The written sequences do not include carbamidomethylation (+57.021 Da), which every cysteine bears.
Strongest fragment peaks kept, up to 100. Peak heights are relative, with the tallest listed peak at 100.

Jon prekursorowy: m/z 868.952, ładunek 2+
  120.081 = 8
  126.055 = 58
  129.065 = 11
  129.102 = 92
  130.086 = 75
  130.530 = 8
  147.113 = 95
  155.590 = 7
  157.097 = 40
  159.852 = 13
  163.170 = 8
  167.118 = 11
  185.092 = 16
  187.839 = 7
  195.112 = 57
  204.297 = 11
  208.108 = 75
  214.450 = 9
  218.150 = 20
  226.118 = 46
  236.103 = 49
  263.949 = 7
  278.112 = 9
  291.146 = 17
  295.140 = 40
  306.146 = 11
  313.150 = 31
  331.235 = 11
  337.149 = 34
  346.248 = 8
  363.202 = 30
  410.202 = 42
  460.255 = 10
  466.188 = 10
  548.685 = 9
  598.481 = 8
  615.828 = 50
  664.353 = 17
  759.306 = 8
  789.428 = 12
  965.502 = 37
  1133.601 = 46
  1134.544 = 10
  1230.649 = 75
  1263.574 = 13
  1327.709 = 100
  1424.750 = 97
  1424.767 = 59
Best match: SPQPPPPAPAPARDELP, 90%
Chemical formula: C78H121N21O24; Calculated monoisotopic mass: 1735.8893 Da; Matched intensity: 42%; Cleavages seen: 6 of 16; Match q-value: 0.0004; Protein match: Neurosecretory protein VGF (VGF, O15240); Precursor neutral mass: 1735.889 Da; Specificity: one end was not made by the enzyme; Stretches of unproven order: S1-P2, P7-A8, P9-P17
Peak annotations: 157.097 -> a2+, 185.092 -> b2+, 295.140 -> b3-H2O+, 313.150 -> b3+, 363.202 -> PPPA internal, 410.202 -> b4+, 460.255 -> PPPPA internal, 615.828 -> y12++, 664.353 -> y13++, 965.502 -> y9+, 1133.601 -> y11+, 1230.649 -> y12+, 1327.709 -> y13+, 1424.750 -> y14+

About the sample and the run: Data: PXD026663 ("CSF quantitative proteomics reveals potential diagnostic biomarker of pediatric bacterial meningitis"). The material is from Homo sapiens. The sample: material: cerebrospinal fluid. Cleavage enzyme: trypsin. Spectra from Q Exactive. Fragment m/z values are singly charged equivalents where a charge could be assigned, and as recorded otherwise.